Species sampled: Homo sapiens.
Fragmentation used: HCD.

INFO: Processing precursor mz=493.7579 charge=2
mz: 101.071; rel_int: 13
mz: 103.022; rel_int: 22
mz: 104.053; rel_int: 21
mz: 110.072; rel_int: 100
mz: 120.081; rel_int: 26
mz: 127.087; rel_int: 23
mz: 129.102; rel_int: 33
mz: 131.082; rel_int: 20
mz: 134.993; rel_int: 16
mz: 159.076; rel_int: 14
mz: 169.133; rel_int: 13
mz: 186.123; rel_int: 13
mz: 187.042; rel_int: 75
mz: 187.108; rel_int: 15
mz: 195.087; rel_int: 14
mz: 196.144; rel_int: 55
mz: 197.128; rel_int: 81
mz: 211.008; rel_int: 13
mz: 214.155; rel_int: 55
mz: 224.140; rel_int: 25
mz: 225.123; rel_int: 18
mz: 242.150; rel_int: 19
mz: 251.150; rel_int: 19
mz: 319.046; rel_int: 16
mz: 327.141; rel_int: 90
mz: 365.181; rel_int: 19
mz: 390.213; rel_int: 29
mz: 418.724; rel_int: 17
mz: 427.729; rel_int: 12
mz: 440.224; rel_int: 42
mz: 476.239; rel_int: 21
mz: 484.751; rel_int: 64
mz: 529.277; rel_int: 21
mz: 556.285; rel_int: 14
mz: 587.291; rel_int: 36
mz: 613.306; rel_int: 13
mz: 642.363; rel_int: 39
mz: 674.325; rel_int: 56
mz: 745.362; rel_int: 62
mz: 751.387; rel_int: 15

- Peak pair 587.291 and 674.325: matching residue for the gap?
  Observed 87.034, residue mass 87.032, matched to serine (S).

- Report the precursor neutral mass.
  985.501 Da; that is (m/z − 1.00728) times 2.

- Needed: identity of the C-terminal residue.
  N, that is, asparagine.

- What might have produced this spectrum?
    QLASFLHGN (99%)

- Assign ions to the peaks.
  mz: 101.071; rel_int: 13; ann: a(1)
mz: 103.022; rel_int: 22; ann: ?
mz: 104.053; rel_int: 21; ann: ?
mz: 110.072; rel_int: 100; ann: H immonium
mz: 120.081; rel_int: 26; ann: F immonium
mz: 127.087; rel_int: 23; ann: ?
mz: 129.102; rel_int: 33; ann: ?
mz: 131.082; rel_int: 20; ann: int AS-CO
mz: 134.993; rel_int: 16; ann: ?
mz: 159.076; rel_int: 14; ann: int AS
mz: 169.133; rel_int: 13; ann: ?
mz: 186.123; rel_int: 13; ann: ?
mz: 187.042; rel_int: 75; ann: ?
mz: 187.108; rel_int: 15; ann: ?
mz: 195.087; rel_int: 14; ann: int HG
mz: 196.144; rel_int: 55; ann: ?
mz: 197.128; rel_int: 81; ann: ?
mz: 211.008; rel_int: 13; ann: ?
mz: 214.155; rel_int: 55; ann: a(2)
mz: 224.140; rel_int: 25; ann: b(2)-H2O
mz: 225.123; rel_int: 18; ann: b(2)-NH3
mz: 242.150; rel_int: 19; ann: b(2)
mz: 251.150; rel_int: 19; ann: int LH
mz: 319.046; rel_int: 16; ann: ?
mz: 327.141; rel_int: 90; ann: y(3)
mz: 365.181; rel_int: 19; ann: ?
mz: 390.213; rel_int: 29; ann: b(7)-H2O²⁺
mz: 418.724; rel_int: 17; ann: b(8)-H2O²⁺
mz: 427.729; rel_int: 12; ann: b(8)²⁺
mz: 440.224; rel_int: 42; ann: y(4)
mz: 476.239; rel_int: 21; ann: ?
mz: 484.751; rel_int: 64; ann: precursor-H2O²⁺
mz: 529.277; rel_int: 21; ann: b(5)-H2O
mz: 556.285; rel_int: 14; ann: ?
mz: 587.291; rel_int: 36; ann: y(5)
mz: 613.306; rel_int: 13; ann: ?
mz: 642.363; rel_int: 39; ann: b(6)-H2O
mz: 674.325; rel_int: 56; ann: y(6)
mz: 745.362; rel_int: 62; ann: y(7)
mz: 751.387; rel_int: 15; ann: ?

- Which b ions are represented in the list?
  b2 and b8.